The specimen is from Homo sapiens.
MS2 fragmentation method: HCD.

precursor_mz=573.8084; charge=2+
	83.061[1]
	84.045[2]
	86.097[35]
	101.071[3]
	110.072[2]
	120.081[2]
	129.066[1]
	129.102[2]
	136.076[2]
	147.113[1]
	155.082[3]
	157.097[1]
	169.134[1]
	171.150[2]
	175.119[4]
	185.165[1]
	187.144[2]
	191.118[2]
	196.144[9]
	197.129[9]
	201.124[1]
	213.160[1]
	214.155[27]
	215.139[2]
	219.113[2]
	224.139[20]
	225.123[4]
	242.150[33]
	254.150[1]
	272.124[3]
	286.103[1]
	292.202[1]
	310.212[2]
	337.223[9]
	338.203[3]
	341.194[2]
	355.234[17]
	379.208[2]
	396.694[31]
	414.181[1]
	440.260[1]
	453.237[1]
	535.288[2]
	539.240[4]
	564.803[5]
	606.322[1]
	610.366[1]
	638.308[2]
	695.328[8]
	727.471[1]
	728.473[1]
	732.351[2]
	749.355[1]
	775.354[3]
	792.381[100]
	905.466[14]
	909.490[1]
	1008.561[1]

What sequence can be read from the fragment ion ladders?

Precursor m/z = 573.8084, charge = 2+, neutral mass = 1145.602 Da.

Starting from water plus a proton (19.018), the y series reads from the C-terminus:
y1 175.119: +156.101 = R
y3 379.208: +204.089 = a gap (could be F + G, in either order)
y4 539.240: +160.032 = C(+57.02)
y5 638.308: +99.068 = V
y6 695.328: +57.020 = G
y7 792.381: +97.053 = P
y8 905.466: +113.085 = L/I
Step from the last y ion to MH+: 241.14 = a gap (could be L/I + Q, in either order)

b-ion series, N-terminus onward, starting at 1.007 (a proton):
b2 242.150: +241.143 = a gap (could be L/I + Q, in either order)
b3 355.234: +113.084 = L/I

Putting the steps together: {241.143}LPGVC[Carbamidomethyl]{204.089}R. This is not a full sequence. L stands for leucine or isoleucine, which have the same mass.

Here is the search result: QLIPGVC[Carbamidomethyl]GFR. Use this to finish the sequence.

QL accounts for the 241.143 gap (calc. 241.143).
GF accounts for the 204.089 gap (calc. 204.090).
Whole peptide: calculated 1145.602 Da, measured 1145.602.

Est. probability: 0.99
Peak labels: 792.381 = y7 | 86.097 = imm. L/I | 242.150 = b2 | 396.694 = y7++ | 214.155 = a2 | 224.139 = b2-H2O | 355.234 = b3 | 905.466 = y8 | 337.223 = b3-H2O | 695.328 = y6 | 564.803 = precursor-H2O++ | 539.240 = y4 | 175.119 = y1 | 225.123 = b2-NH3 | 155.082 = PG internal | 101.071 = a1 | 775.354 = y7-NH3 | 120.081 = imm. F | 638.308 = y5 | 129.102 = GV-CO internal | 379.208 = y3 | 84.045 = imm. Q-NH3 | 453.237 = y8++ | 254.150 = PGV internal | 157.097 = GV internal | 414.181 = PGVC[Carbamidomethyl] internal